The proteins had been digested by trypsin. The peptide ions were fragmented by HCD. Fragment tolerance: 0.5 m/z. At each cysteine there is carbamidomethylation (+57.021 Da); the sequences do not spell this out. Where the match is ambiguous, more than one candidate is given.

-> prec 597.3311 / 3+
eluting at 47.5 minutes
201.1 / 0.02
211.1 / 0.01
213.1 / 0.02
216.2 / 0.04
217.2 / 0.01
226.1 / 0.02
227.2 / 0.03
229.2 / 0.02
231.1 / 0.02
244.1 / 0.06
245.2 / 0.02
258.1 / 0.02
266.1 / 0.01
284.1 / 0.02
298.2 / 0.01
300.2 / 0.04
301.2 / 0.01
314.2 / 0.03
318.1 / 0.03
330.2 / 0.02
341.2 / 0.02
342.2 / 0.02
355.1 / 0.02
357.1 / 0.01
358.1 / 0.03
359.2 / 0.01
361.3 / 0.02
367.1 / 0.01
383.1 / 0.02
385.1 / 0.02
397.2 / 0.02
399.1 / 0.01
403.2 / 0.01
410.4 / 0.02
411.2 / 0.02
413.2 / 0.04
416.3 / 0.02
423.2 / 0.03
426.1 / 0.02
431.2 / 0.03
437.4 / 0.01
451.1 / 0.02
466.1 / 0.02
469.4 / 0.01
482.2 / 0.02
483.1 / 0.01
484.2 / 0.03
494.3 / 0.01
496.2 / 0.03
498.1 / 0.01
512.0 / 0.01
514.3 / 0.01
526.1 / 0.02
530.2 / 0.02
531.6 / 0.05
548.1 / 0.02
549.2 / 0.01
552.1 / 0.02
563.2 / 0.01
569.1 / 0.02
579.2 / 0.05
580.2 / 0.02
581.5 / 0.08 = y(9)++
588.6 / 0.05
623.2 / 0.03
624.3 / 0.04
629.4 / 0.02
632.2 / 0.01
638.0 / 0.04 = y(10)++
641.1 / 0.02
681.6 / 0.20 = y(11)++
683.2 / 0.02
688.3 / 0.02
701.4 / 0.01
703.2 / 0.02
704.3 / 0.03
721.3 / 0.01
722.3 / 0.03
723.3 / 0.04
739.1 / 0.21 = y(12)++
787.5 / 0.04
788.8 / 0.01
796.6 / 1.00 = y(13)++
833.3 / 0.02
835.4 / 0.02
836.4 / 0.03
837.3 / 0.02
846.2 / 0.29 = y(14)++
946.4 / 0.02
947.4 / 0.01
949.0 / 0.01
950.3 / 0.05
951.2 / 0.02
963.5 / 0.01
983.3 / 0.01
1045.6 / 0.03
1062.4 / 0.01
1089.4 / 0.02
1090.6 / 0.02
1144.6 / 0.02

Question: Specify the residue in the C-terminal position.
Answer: Arginine (R)

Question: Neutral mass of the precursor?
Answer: Taking the proton mass 1.00728 off the m/z and then multiplying by 3 gives 1788.971 Da.

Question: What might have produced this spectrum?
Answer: VVDDSIVVIENIYRR (99%)

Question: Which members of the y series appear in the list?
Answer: y9, y10, y11, y12, y13 and y14.

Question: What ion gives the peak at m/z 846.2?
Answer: The m/z 846.2 peak is y(14)++, meaning the last 14 residues (VDDSIVVIENIYRR), charge 2+.

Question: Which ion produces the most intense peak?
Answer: m/z 796.6 represents y(13)++, namely the last 13 residues (DDSIVVIENIYRR), charge 2+.

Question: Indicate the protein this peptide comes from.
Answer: Swarming motility protein SwrC (swrC, O31501), residues 431 to 445.